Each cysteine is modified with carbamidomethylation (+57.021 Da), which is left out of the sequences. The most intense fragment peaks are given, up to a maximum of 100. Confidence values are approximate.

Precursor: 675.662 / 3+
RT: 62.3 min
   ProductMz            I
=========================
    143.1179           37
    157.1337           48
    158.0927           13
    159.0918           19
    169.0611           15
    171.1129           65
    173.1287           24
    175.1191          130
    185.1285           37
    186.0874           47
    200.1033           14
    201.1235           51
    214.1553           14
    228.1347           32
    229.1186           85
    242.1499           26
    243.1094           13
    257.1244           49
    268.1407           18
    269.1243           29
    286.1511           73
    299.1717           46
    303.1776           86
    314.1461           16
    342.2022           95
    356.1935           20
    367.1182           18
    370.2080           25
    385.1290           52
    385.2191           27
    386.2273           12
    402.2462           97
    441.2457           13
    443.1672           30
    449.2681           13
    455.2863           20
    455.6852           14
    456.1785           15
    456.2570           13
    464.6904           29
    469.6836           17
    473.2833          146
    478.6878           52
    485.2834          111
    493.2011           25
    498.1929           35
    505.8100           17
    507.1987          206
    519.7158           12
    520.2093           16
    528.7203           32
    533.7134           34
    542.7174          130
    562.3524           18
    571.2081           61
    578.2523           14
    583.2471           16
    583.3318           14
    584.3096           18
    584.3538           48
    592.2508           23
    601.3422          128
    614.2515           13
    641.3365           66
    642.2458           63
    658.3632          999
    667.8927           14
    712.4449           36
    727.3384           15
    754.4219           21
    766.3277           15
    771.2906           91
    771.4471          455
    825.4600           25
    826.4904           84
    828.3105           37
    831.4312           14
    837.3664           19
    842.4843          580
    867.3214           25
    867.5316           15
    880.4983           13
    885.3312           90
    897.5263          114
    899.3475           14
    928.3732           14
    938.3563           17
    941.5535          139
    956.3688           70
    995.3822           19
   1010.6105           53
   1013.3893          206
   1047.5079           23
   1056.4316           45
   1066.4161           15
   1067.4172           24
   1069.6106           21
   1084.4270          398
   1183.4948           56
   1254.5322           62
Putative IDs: {"CSHWAEGGAGAVALGQAVQR": 0.99}
Modified residues: only the fixed ones
Theoretical neutral mass: 2023.9646 Da
Share of listed intensity explained: 82%
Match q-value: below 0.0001
Residues the ladder does not order: C1-H3
Peak assignments: y1 (175.1191) | y2 (303.1776) | y3 (402.2462) | y4 (473.2833) | y5 (601.3422) | y6 (658.3632) | y7 (771.4471) | y7^2 (386.2273) | y8 (842.4843) | y9 (941.5535) | y11 (1069.6106) | b3 (385.1290) | b4 (571.2081) | b5 (642.2458) | b6 (771.2906) | b7 (828.3105) | b8 (885.3312) | b8^2 (443.1672) | b9 (956.3688) | b9^2 (478.6878) | b10 (1013.3893) | b10^2 (507.1987) | b11 (1084.4270) | b11^2 (542.7174) | b12 (1183.4948) | b12^2 (592.2508) | b13 (1254.5322) | y1-17 (158.0927) | y2-17 (286.1511) | y3-17 (385.2191) | y4-17 (456.2570) | y5-17 (584.3096) | y6-17 (641.3365) | y7-17 (754.4219) | y8-17 (825.4600) | b3-18 (367.1182) | b8-18 (867.3214) | b9-18 (938.3563) | b9-18^2 (469.6836) | b10-18 (995.3822) | b10-18^2 (498.1929) | b11-18 (1066.4161) | b11-18^2 (533.7134) | b12-18^2 (583.2471) | a5 (614.2515) | a9 (928.3732) | a11 (1056.4316) | int AV-28 (143.1179) | int AL-28 (157.1337) | int AV (171.1129) | int AL (185.1285) | int GQ (186.0874) | int QA (200.1033) | int VQ (228.1347) | int AVA (242.1499) | int GGAG (243.1094) | int GQA (257.1244) | int LGQ (299.1717) | int GQAV (356.1935) | int ALGQ (370.2080) | imm(W) (159.0918)
Probably mixed in: DLLLANKVPAAAR [z=2] - b2 (229.1186) | b3 (342.2022) | b4 (455.2863) | y5 (485.2834) | y6 (584.3538) | y7 (712.4449) | y8 (826.4904) | b8 (867.5316) | y9 (897.5263) | y10 (1010.6105)

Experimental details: This one is from Dicentrarchus labrax. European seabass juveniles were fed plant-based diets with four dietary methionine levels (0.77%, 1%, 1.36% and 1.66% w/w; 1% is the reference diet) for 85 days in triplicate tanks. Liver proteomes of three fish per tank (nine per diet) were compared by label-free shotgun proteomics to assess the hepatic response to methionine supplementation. Sample details: material: liver; time: 85 days of feeding. Proteolysis was carried out with trypsin. The peptides were measured on Q Exactive.